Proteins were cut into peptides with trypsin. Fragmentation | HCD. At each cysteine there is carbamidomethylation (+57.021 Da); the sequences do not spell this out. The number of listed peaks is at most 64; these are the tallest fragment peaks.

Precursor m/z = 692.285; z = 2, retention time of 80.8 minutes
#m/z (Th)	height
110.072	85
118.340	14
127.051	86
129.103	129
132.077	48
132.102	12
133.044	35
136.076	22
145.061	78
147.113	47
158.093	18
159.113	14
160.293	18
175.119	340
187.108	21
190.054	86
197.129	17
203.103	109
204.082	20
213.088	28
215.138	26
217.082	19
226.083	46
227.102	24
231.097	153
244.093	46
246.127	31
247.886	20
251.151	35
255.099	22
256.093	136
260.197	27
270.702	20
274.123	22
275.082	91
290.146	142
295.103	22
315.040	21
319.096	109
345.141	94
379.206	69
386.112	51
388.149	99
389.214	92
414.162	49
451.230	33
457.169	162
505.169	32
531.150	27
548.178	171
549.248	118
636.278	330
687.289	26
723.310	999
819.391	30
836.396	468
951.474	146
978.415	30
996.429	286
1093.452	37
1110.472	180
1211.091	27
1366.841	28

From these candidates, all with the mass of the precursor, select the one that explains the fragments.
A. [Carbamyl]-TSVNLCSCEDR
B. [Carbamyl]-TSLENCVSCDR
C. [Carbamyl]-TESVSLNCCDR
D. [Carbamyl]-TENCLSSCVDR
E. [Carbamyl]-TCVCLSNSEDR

Answer: D
b and y ions matched: 3 for A, 4 for B, 4 for C, 12 for D and 3 for E.

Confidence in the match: high
Marked peaks: immonium C(cam) 133.044, b1 145.061, y1-NH3 158.093, y1 175.119, int EN-H2O 226.083, int EN 244.093, int CL-CO 246.127, b2-H2O 256.093, int CL 274.123, int NC 275.082, y2 290.146, b3 388.149, y3 389.214, b4-NH3 531.150, b4 548.178, y4 549.248, y5 636.278, y6 723.310, y7 836.396, y8-H2O 978.415, y8 996.429, y9-NH3 1093.452, y9 1110.472